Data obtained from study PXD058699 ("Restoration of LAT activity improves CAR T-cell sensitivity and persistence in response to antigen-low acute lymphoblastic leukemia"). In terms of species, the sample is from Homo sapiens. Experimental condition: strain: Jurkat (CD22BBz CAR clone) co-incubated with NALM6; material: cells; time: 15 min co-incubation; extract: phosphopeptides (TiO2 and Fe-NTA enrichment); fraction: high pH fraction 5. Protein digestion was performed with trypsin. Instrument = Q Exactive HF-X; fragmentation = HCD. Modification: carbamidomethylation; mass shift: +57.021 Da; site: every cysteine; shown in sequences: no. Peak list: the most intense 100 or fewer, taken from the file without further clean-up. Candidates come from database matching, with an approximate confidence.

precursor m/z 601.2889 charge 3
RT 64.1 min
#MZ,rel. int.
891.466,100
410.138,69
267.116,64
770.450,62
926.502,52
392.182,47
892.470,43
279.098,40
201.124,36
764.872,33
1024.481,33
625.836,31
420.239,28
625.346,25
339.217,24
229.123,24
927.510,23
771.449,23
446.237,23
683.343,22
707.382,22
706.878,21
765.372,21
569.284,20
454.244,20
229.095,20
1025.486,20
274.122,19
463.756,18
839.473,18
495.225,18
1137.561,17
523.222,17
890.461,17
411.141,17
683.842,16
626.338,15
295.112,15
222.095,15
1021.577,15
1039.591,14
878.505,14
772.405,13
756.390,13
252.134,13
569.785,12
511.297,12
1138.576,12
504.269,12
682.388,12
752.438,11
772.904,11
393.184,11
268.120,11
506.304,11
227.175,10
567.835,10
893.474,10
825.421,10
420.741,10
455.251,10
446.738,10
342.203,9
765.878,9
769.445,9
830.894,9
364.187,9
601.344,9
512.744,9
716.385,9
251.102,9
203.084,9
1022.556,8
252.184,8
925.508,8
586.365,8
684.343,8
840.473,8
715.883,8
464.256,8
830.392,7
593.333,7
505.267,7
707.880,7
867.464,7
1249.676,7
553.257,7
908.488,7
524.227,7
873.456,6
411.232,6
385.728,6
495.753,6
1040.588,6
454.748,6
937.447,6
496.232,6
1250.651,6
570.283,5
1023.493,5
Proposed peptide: AAMYDIISS[Phospho]PSK[Label:2H(4)]DSTK[Label:2H(4)], probability 0.99
Matched intensity: 49% | Cleavages seen: 12 of 15 | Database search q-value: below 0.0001 | Organism: Homo sapiens | Measured neutral mass: 1800.845 Da
Ions assigned: 252.18 = y2, 274.12 = b3, 339.22 = y3, 342.20 = int. DII, 385.73 = y7++, 392.18 = int. YDI, 393.18 = int. YDI isotope, 410.14 = int. MYD, 411.14 = int. MYD isotope, 420.24 = y8-H3PO4++, 420.74 = y8-H3PO4++ isotope, 454.24 = y4, 455.25 = y4 isotope, 463.76 = y9-H3PO4++, 464.26 = y9-H3PO4++ isotope, 505.27 = int. YDII, 512.74 = y9++, 523.22 = int. MYDI, 524.23 = int. MYDI isotope, 569.28 = y10++, 569.79 = y10++ isotope, 570.28 = y10++ 2nd isotope, 586.37 = y5, 683.34 = y12++, 683.84 = y12++ isotope, 684.34 = y12++ 2nd isotope, 715.88 = y13-H3PO4++, 716.39 = y13-H3PO4++ isotope, 752.44 = y7-H2O, 764.87 = y13++, 765.37 = y13++ isotope, 765.88 = y13++ 2nd isotope, 770.45 = y7, 771.45 = y7 isotope, 830.39 = y14++, 830.89 = y14++ isotope, 839.47 = y8-H3PO4, 840.47 = y8-H3PO4 isotope, 926.50 = y9-H3PO4, 927.51 = y9-H3PO4 isotope, 937.45 = y8, 1024.48 = y9, 1025.49 = y9 isotope, 1039.59 = y10-H3PO4, 1040.59 = y10-H3PO4 isotope, 1137.56 = y10, 1250.65 = y11